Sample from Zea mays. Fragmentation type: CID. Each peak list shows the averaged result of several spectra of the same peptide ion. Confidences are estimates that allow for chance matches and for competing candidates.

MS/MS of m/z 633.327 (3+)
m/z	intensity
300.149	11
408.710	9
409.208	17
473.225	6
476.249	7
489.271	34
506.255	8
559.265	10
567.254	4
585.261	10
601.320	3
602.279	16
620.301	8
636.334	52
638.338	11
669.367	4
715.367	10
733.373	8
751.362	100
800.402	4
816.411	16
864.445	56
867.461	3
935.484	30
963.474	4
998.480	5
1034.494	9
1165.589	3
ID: QSLFGSITEALDFSQVR (very high)
Mods: none | Explained intensity: 80%
Peaks accounted for:
y6: 751.36
y7: 864.45
y5: 636.33
y4: 489.27
y8: 935.48
b8-H2O: 816.41
b6-H2O: 602.28
int. ALD: 300.15
b7-H2O: 715.37
b10: 1034.49
b6: 620.30
b7: 733.37
b4: 476.25
b9: 963.47
y10: 1165.59